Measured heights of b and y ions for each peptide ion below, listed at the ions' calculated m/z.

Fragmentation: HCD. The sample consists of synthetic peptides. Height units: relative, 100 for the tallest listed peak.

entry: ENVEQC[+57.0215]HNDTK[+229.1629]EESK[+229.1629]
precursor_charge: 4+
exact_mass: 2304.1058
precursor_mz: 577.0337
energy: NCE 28
mz: [244.093,343.161,376.276,463.308,515.947,539.829,569.291,571.928,590.353,592.350,611.977,647.866,654.991,688.014,704.888,721.393,726.028,773.417]
intensity: [12,1,13,20,11,11,52,7,11,10,49,7,100,57,8,8,9,6]
label: ["b2","b3","y1","y2","y9^3","y5^2","y10^3","b12^3","y6^2","y3","y11^3","y7^2","y12^3","y13^3","y8^2","y4","y14^3","y9^2"]

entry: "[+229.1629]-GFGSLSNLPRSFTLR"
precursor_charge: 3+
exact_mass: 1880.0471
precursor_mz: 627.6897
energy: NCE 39
mz: [175.119,287.192,288.203,389.251,390.230,434.260,438.756,491.282,495.298,536.319,552.320,578.314,595.836,623.351,629.859,652.378,673.375,691.398,695.894,724.404,746.909,778.430,797.433,797.939,853.975,876.505,892.473,1005.557,1103.632,1190.664]
intensity: [100,14,9,6,3,11,10,19,5,7,2,73,3,27,5,4,9,37,3,11,6,33,16,23,17,6,57,11,3,2]
label: ["y1","b1","y2","y3","y6^2","b2","y7^2","b3","y8^2","y4","y9^2","b4","y10^2","y5","b10^2","y11^2","b11^2","b5","y12^2","y13^2","b12^2","b6","b13^2","y14^2","b14^2","y7","b7","b8","y9","y10"]

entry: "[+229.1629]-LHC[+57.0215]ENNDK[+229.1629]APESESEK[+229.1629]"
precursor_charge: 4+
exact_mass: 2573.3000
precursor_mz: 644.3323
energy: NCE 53
mz: [240.660,320.676,343.254,376.276,385.197,442.218,480.313,499.240,505.318,553.282,556.753,592.350,640.344,721.393,735.382,769.386,808.425,883.429,937.468,1034.520,1112.499]
intensity: [22,17,100,44,9,6,65,1,12,1,1,18,5,4,1,2,5,1,1,2,2]
label: ["b2^2","b3^2","b1","y1","b4^2","b5^2","b2","b6^2","y2","y8^2","b7^2","y3","b3","y4","b8^2","b4","y5","b5","y6","y7","b7"]

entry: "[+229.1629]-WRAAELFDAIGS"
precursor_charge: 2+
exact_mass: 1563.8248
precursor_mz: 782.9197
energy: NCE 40
mz: [106.050,163.071,416.250,478.779,552.314,572.351,609.827,645.346,843.467,956.552,1218.647,1289.684]
intensity: [2,2,1,7,7,2,100,9,5,2,17,2]
label: ["y1","y2","b1","b6^2","b7^2","b2","b8^2","b9^2","b5","b6","b8","b9"]

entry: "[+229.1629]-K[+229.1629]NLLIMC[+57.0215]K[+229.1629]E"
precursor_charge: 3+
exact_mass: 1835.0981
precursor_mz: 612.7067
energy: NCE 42
mz: [148.060,294.218,351.239,407.781,464.323,505.318,520.865,586.385,587.428,665.349,701.471,796.389,814.555,909.474,927.639,1022.558,1040.723,1135.642,1171.764,1249.685]
intensity: [4,15,73,100,83,23,29,9,10,31,15,44,17,24,18,8,9,3,2,4]
label: ["y1","b1^2","b2^2","b3^2","b4^2","y2","b5^2","b6^2","b1","y3","b2","y4","b3","y5","b4","y6","b5","y7","b6","y8"]

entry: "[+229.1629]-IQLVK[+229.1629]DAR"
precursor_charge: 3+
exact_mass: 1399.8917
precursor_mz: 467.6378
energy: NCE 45
mz: [175.119,246.156,343.254,361.183,471.313,578.379,584.397,683.465,817.509,930.593]
intensity: [42,100,19,2,35,4,15,6,1,1]
label: ["y1","y2","b1","y3","b2","b6^2","b3","b4","y5","y6"]

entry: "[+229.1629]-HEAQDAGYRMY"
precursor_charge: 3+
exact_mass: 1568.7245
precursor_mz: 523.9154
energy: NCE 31
mz: [182.081,184.118,248.639,284.158,348.187,367.229,405.701,441.219,469.223,496.272,567.309,629.312,632.286,689.308,695.367,760.345,810.394,875.372,1003.430,1074.467]
intensity: [12,8,37,36,22,44,65,5,22,49,73,5,19,100,11,66,11,73,16,3]
label: ["y1","b1^2","b2^2","b3^2","b4^2","b1","b5^2","b6^2","y3","b2","b3","b9^2","y4","y5","b4","y6","b5","y7","y8","y9"]

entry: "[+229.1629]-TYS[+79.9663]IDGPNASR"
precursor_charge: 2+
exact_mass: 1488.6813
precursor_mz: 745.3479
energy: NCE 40
mz: [175.119,262.151,331.218,333.188,447.231,494.281,544.284,601.305,716.332,829.416,889.391]
intensity: [29,3,21,4,2,8,3,100,4,3,2]
label: ["y1","y2","b1","y3","y4","b2","y5","y6","y7","y8","b5"]

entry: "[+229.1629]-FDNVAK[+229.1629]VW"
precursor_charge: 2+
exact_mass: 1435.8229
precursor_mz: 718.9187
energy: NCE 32
mz: [205.097,377.239,492.266,567.340,606.308,616.874,661.423,705.377,732.461,776.414,831.529,945.572,1060.599]
intensity: [3,16,50,90,22,100,16,27,32,18,9,39,21]
label: ["y1","b1","b2","b6^2","b3","b7^2","y3","b4","y4","b5","y5","y6","y7"]